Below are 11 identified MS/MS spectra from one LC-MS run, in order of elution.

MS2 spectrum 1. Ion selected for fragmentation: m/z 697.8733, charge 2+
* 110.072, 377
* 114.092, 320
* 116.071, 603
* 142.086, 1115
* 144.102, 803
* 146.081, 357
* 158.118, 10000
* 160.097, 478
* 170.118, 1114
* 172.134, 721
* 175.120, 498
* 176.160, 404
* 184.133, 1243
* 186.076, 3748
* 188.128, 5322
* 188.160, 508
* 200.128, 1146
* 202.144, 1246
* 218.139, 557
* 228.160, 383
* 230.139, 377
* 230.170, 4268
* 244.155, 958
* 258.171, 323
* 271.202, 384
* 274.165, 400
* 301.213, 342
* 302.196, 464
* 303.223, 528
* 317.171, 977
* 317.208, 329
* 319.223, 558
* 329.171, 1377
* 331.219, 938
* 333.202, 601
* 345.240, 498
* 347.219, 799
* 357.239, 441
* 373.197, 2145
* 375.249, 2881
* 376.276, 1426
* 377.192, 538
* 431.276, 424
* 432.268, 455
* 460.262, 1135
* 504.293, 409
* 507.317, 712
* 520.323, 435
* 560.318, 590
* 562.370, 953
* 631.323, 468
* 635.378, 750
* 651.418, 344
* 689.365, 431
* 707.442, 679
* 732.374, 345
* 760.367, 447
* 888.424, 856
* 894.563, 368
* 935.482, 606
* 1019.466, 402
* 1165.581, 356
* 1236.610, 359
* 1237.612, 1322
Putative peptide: (tmt)-TEGNEQMK(tmt) - probable, 90%
PTMs: a TMT 6/10/11-plex tag on the N-terminus and a TMT 6/10/11-plex tag on K8
Share of listed intensity explained: 21%
Measured neutral mass: 1393.732 Da
Peak assignments: 376.276 (y1), 507.317 (y2), 635.378 (y3), 935.482 (y6), 331.219 (b1), 460.262 (b2), 631.323 (b4), 760.367 (b5), 888.424 (b6), 1019.466 (b7), 303.223 (a1), 432.268 (a2), 732.374 (a5), 689.365 (precursor-NH3++), 230.170 (tag ion)

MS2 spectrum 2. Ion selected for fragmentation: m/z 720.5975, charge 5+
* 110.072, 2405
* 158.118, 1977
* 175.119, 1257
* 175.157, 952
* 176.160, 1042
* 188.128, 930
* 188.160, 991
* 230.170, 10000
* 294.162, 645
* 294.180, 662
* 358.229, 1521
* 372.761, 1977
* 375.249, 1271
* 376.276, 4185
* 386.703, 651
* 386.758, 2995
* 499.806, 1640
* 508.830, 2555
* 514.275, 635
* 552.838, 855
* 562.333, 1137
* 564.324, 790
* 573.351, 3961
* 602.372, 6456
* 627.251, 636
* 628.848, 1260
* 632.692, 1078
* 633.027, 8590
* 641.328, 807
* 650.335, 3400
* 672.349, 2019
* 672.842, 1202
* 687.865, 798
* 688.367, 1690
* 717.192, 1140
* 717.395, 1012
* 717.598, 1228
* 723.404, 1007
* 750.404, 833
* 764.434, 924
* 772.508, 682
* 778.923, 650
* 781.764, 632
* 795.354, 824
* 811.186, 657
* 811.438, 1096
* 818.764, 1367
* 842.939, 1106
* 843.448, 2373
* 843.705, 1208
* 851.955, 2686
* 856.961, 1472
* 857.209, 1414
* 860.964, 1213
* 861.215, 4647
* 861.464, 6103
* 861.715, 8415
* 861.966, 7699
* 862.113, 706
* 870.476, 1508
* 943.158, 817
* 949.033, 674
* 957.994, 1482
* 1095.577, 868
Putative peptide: (tmt)-QGK(tmt)PEEEAK(tmt)PDEQGQDEGK(tmt)PEK(tmt) - secure, 99%
PTMs: a TMT 6/10/11-plex tag on the N-terminus, a TMT 6/10/11-plex tag on K3, a TMT 6/10/11-plex tag on K9, a TMT 6/10/11-plex tag on K19 and a TMT 6/10/11-plex tag on K22
Share of listed intensity explained: 47%
Measured neutral mass: 3597.951 Da
Peak assignments: 376.276 (y1), 602.372 (y3), 508.830 (y5++), 573.351 (y6++), 723.404 (y9++), 851.955 (y11++), 957.994 (y13++), 781.764 (y15+++), 943.158 (y19+++), 358.229 (b1), 772.508 (b3), 386.758 (b3++), 499.806 (b5++), 564.324 (b6++), 628.848 (b7++), 562.333 (b9+++), 949.033 (b11++), 633.027 (b11+++), 818.764 (b16+++), 778.923 (y10-NH3++), 843.448 (y11-NH3++), 717.192 (precursor-NH3^5), 230.170 (tag ion), 717.395 (precursor-NH3^5 13C), 717.598 (precursor-NH3^5 13C2)

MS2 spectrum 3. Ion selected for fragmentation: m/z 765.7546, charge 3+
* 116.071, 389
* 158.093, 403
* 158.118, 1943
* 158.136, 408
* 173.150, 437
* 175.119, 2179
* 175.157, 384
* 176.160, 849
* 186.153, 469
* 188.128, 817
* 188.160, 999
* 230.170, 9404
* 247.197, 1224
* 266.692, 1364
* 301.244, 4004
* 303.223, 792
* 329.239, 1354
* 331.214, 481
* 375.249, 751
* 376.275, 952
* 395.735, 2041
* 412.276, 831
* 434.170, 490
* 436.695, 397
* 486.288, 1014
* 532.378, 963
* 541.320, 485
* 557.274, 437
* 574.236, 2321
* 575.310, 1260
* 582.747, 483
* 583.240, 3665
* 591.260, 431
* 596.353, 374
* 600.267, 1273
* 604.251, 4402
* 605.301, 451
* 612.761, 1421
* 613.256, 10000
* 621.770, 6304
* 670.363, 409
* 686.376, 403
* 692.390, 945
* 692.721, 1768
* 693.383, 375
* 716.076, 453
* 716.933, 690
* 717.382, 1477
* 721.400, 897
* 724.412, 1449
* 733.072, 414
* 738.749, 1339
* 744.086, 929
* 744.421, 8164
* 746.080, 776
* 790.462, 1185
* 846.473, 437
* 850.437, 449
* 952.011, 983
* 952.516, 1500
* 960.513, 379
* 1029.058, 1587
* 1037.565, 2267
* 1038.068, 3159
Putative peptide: (tmt)-VM(ox)EEEGLK(tmt)DEEK(tmt)R - probable, 90%
PTMs: a TMT 6/10/11-plex tag on the N-terminus, oxidation on M2, a TMT 6/10/11-plex tag on K8 and a TMT 6/10/11-plex tag on K12
Share of listed intensity explained: 34%
Measured neutral mass: 2294.242 Da
Peak assignments: 175.119 (y1), 532.378 (y2), 266.692 (y2++), 331.214 (y3++), 790.462 (y4), 395.735 (y4++), 716.933 (y8++), 329.239 (b1), 158.093 (y1-NH3), 412.276 (b2-CH4SO), 541.320 (b3-CH4SO), 670.363 (b4-CH4SO), 301.244 (a1), 744.421 (precursor-CH4SO+++), 230.170 (tag ion)

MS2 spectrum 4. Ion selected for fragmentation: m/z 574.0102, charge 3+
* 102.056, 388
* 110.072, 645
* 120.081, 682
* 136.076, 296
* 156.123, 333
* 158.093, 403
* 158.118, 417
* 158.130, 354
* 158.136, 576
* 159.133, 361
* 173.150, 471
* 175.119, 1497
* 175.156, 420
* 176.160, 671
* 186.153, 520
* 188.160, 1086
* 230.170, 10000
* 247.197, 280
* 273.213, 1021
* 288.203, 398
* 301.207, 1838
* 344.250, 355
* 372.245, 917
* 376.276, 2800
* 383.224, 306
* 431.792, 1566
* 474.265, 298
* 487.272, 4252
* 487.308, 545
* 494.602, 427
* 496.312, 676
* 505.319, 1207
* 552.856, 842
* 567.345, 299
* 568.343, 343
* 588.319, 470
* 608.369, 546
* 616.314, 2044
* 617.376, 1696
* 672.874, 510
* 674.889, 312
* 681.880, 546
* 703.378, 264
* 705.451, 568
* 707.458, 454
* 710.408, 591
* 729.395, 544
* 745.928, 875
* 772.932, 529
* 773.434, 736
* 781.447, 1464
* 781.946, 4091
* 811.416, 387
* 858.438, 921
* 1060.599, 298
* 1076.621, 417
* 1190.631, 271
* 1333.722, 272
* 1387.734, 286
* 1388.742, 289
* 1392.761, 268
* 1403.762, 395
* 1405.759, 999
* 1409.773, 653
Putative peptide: (tmt)-AADEIEK(tmt)EK(tmt) - secure, 99%
PTMs: a TMT 6/10/11-plex tag on the N-terminus, a TMT 6/10/11-plex tag on K7 and a TMT 6/10/11-plex tag on K9
Share of listed intensity explained: 58%
Measured neutral mass: 1719.009 Da
Peak assignments: 376.276 (y1), 505.319 (y2), 431.792 (y3++), 496.312 (y4++), 552.856 (y5++), 617.376 (y6++), 674.889 (y7++), 710.408 (y8++), 301.207 (b1), 372.245 (b2), 487.272 (b3), 616.314 (b4), 729.395 (b5), 858.438 (b6), 672.874 (b8++), 487.308 (y2-H2O), 608.369 (y6-H2O++), 273.213 (a1), 344.250 (a2), 588.319 (a4), 102.056 (imm E), 230.170 (tag ion)

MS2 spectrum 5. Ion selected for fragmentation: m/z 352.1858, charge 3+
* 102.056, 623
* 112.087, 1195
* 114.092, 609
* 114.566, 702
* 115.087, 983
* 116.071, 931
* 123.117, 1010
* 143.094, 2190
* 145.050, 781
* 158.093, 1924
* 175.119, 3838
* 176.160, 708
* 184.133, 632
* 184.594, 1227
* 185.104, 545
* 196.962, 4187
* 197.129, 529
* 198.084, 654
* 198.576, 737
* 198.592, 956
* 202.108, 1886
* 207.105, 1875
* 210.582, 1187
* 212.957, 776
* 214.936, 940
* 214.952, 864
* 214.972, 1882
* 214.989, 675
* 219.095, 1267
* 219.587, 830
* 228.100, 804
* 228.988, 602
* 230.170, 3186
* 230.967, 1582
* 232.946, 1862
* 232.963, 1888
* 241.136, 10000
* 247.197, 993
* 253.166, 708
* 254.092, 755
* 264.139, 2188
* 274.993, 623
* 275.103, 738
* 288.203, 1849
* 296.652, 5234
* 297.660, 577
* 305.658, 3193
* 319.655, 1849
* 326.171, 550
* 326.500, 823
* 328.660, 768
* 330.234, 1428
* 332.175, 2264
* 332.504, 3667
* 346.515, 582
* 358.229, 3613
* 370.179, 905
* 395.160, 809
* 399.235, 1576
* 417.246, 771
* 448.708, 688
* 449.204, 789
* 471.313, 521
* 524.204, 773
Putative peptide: (tmt)-SSSM(ox)EIR - probable, 90%
PTMs: a TMT 6/10/11-plex tag on the N-terminus and oxidation on M4
Share of listed intensity explained: 16%
Measured neutral mass: 1053.536 Da
Peak assignments: 175.119 (y1), 288.203 (y2), 417.246 (y3), 158.093 (y1-NH3), 399.235 (y3-H2O), 346.515 (precursor-NH3+++), 102.056 (imm E), 112.087 (imm R-NH3), 230.170 (tag ion)

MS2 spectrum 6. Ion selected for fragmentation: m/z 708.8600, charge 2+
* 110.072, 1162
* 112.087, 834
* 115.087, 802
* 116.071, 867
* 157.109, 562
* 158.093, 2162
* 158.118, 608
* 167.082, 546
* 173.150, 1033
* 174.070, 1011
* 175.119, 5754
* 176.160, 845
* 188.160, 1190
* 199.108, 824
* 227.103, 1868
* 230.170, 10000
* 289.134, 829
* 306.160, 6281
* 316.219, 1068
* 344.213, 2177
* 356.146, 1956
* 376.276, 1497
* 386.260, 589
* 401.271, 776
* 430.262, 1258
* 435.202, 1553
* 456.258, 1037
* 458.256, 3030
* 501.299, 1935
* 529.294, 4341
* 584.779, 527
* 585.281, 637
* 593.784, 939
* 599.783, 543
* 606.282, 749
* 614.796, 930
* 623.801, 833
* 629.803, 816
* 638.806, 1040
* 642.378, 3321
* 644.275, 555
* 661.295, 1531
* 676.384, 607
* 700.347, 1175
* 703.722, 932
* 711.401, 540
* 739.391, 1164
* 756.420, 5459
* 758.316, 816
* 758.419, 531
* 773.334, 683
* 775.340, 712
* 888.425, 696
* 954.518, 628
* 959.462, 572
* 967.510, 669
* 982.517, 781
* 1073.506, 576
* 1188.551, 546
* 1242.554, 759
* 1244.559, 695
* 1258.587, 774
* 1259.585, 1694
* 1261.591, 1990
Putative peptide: (tmt)-NNALNPEEMR - secure, 99%
PTMs: a TMT 6/10/11-plex tag on the N-terminus
Share of listed intensity explained: 69%
Measured neutral mass: 1415.705 Da
Peak assignments: 175.119 (y1), 306.160 (y2), 435.202 (y3), 661.295 (y5), 775.340 (y6), 888.425 (y7), 959.462 (y8), 1073.506 (y9), 344.213 (b1), 458.256 (b2), 529.294 (b3), 642.378 (b4), 756.420 (b5), 982.517 (b7), 157.109 (y1-H2O), 158.093 (y1-NH3), 289.134 (y2-NH3), 644.275 (y5-NH3), 758.316 (y6-NH3), 739.391 (b5-NH3), 316.219 (a1), 430.262 (a2), 501.299 (a3), 954.518 (a7), 700.347 (precursor-NH3++), 199.108 (internal PE-CO), 227.103 (internal PE), 356.146 (internal PEE), 112.087 (imm R-NH3), 230.170 (tag ion)

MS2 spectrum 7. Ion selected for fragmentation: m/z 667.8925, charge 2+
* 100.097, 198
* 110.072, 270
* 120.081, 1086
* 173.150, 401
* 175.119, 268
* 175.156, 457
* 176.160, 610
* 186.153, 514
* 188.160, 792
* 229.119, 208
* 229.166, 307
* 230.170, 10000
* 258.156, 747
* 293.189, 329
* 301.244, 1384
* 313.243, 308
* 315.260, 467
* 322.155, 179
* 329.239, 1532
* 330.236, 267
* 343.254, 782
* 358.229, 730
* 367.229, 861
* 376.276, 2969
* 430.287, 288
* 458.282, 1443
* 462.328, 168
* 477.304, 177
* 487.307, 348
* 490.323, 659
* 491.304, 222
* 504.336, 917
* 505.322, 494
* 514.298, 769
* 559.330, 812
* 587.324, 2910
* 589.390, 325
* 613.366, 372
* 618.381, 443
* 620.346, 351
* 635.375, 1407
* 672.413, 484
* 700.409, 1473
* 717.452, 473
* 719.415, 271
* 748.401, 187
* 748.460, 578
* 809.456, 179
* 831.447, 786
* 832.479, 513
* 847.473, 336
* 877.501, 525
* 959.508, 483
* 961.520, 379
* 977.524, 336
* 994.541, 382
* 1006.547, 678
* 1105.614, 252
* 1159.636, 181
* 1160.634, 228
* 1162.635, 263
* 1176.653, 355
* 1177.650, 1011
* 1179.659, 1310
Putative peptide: (tmt)-VEEIMQK(tmt) - secure, 99%
PTMs: a TMT 6/10/11-plex tag on the N-terminus and a TMT 6/10/11-plex tag on K7
Share of listed intensity explained: 59%
Measured neutral mass: 1333.770 Da
Peak assignments: 376.276 (y1), 504.336 (y2), 635.375 (y3), 748.460 (y4), 877.501 (y5), 1006.547 (y6), 329.239 (b1), 458.282 (b2), 587.324 (b3), 700.409 (b4), 831.447 (b5), 959.508 (b6), 487.307 (y2-NH3), 301.244 (a1), 430.287 (a2), 559.330 (a3), 672.413 (a4), 230.170 (tag ion)

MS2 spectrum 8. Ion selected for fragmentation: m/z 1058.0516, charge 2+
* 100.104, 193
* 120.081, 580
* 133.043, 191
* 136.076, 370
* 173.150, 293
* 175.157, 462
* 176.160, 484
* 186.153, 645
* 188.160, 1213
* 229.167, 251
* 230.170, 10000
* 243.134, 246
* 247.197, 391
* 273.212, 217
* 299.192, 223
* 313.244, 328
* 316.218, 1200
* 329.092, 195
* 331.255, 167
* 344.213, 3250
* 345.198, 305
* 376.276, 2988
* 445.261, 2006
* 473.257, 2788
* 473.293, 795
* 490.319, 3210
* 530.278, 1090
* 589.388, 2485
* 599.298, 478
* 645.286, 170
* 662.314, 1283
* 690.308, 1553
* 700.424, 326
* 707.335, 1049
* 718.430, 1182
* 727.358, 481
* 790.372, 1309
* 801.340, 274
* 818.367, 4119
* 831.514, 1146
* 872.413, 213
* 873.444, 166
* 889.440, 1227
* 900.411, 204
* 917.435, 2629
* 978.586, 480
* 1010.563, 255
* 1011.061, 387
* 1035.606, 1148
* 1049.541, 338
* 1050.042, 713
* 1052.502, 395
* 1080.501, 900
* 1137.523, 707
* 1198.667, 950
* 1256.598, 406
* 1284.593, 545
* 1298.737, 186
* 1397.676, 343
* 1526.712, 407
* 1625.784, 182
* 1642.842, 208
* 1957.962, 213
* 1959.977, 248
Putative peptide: (tmt)-NEGC(cam)QVYGFLEVNK(tmt) - secure, 99%
PTMs: a TMT 6/10/11-plex tag on the N-terminus, carbamidomethylation on C4 and a TMT 6/10/11-plex tag on K14
Share of listed intensity explained: 85%
Measured neutral mass: 2114.089 Da
Peak assignments: 376.276 (y1), 490.319 (y2), 589.388 (y3), 718.430 (y4), 831.514 (y5), 978.586 (y6), 1035.606 (y7), 1198.667 (y8), 1642.842 (y12), 344.213 (b1), 473.257 (b2), 530.278 (b3), 690.308 (b4), 818.367 (b5), 917.435 (b6), 1080.501 (b7), 1137.523 (b8), 1284.593 (b9), 1397.676 (b10), 1526.712 (b11), 1625.784 (b12), 473.293 (y2-NH3), 700.424 (y4-H2O), 801.340 (b5-NH3), 900.411 (b6-NH3), 316.218 (a1), 445.261 (a2), 662.314 (a4), 790.372 (a5), 889.440 (a6), 1052.502 (a7), 1256.598 (a9), 1049.541 (precursor-NH3++), 243.134 (internal LE), 120.081 (imm F), 133.043 (imm C(cam)), 136.076 (imm Y), 230.170 (tag ion), 1050.042 (precursor-NH3++ 13C)

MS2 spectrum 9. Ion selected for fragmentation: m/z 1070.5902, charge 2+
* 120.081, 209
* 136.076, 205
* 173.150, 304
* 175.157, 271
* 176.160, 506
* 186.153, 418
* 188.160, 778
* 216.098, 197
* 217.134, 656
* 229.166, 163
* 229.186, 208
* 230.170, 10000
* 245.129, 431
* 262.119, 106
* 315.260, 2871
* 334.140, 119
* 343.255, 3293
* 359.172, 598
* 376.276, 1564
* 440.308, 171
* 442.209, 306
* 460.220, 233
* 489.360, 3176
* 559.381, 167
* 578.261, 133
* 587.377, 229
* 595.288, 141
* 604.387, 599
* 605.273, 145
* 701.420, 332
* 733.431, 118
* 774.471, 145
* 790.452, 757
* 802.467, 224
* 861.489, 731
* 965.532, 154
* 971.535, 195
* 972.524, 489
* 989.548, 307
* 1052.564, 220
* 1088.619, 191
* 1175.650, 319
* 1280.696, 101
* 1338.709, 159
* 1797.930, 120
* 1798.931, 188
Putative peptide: (tmt)-LPFNTYSVQAGEDLK(tmt) - secure, 99%
PTMs: a TMT 6/10/11-plex tag on the N-terminus and a TMT 6/10/11-plex tag on K15
Share of listed intensity explained: 89%
Measured neutral mass: 2139.166 Da
Peak assignments: 376.276 (y1), 489.360 (y2), 604.387 (y3), 733.431 (y4), 790.452 (y5), 861.489 (y6), 989.548 (y7), 1088.619 (y8), 1175.650 (y9), 1338.709 (y10), 1797.930 (y14), 343.255 (b1), 440.308 (b2), 587.377 (b3), 701.420 (b4), 802.467 (b5), 965.532 (b6), 1052.564 (b7), 971.535 (y7-H2O), 972.524 (y7-NH3), 315.260 (a1), 559.381 (a3), 774.471 (a5), 216.098 (internal NT), 217.134 (internal PF-CO), 245.129 (internal PF), 262.119 (internal FN), 359.172 (internal PFN), 460.220 (internal PFNT), 120.081 (imm F), 136.076 (imm Y), 230.170 (tag ion), 1798.931 (y14 13C)

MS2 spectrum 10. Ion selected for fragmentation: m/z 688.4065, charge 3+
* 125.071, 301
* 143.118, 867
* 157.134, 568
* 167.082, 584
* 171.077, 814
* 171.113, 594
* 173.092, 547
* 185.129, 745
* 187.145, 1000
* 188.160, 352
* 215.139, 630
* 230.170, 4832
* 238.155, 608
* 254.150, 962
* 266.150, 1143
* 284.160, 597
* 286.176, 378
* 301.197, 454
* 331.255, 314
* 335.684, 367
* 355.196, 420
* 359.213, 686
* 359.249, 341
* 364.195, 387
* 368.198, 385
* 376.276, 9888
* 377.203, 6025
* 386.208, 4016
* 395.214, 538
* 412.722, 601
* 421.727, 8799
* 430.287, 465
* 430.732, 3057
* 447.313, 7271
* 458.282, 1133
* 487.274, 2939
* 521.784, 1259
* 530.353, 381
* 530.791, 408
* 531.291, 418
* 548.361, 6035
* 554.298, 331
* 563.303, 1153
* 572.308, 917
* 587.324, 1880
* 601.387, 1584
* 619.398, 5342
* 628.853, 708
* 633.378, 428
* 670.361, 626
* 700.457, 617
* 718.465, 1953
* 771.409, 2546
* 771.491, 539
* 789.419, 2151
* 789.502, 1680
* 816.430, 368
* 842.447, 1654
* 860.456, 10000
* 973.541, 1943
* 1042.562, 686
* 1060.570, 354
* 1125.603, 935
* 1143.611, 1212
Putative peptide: (tmt)-EVETTALSTIAVATAK(tmt) - secure, 99%
PTMs: a TMT 6/10/11-plex tag on the N-terminus and a TMT 6/10/11-plex tag on K16
Share of listed intensity explained: 64%
Measured neutral mass: 2062.198 Da
Peak assignments: 376.276 (y1), 447.313 (y2), 548.361 (y3), 619.398 (y4), 718.465 (y5), 789.502 (y6), 359.213 (b1), 458.282 (b2), 587.324 (b3), 789.419 (b5), 860.456 (b6), 973.541 (b7), 1060.570 (b8), 359.249 (y1-NH3), 530.353 (y3-H2O), 601.387 (y4-H2O), 301.197 (y4-H2O++), 700.457 (y5-H2O), 771.491 (y6-H2O), 670.361 (b4-H2O), 771.409 (b5-H2O), 842.447 (b6-H2O), 1042.562 (b8-H2O), 1143.611 (b9-H2O), 430.287 (a2), 143.118 (internal AV-CO), 157.134 (internal AL-CO), 171.113 (internal AV), 173.092 (internal TA), 185.129 (internal AL), 187.145 (internal TI-CO), 215.139 (internal TI), 286.176 (internal TAL), 230.170 (tag ion)

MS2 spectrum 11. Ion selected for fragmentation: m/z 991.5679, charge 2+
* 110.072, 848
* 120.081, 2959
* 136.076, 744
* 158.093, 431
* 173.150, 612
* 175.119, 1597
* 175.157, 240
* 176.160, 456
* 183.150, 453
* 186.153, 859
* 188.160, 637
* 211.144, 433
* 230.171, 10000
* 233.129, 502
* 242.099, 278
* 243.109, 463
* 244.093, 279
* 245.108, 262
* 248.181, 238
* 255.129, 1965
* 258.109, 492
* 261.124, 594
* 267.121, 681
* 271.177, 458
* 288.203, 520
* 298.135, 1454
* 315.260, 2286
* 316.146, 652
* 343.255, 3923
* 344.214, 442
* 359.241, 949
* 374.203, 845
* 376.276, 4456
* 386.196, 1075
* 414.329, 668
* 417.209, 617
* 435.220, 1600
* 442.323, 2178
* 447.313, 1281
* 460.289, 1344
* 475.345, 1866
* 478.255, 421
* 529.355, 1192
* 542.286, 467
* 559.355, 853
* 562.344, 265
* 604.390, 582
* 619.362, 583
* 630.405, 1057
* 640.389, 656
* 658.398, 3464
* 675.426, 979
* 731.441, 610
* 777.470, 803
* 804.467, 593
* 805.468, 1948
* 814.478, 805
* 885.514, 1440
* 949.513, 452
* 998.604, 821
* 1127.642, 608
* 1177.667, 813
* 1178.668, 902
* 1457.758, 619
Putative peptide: (tmt)-LVSEFPYIEAEVK(tmt) - secure, 99%
PTMs: a TMT 6/10/11-plex tag on the N-terminus and a TMT 6/10/11-plex tag on K13
Share of listed intensity explained: 59%
Measured neutral mass: 1981.121 Da
Peak assignments: 376.276 (y1), 475.345 (y2), 604.390 (y3), 675.426 (y4), 804.467 (y5), 1177.667 (y8), 343.255 (b1), 442.323 (b2), 529.355 (b3), 658.398 (b4), 805.468 (b5), 1178.668 (b8), 640.389 (b4-H2O), 315.260 (a1), 414.329 (a2), 630.405 (a4), 777.470 (a5), 233.129 (internal PY-CO), 261.124 (internal PY), 120.081 (imm F), 136.076 (imm Y), 230.171 (tag ion)

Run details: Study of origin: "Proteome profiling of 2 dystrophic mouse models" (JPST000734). Species sampled: Mus musculus. Conditions of this sample: strain: C57BL/6 background; material: tibialis anterior muscle; health: mixed: healthy and Duchenne muscular dystrophy models; multiplexed genotypes: wild type, mdx, mdx52 (3 mice each); fraction: IEF fraction 47. Digestion was done with trypsin. Precursors were fragmented using HCD; instrument: Q Exactive.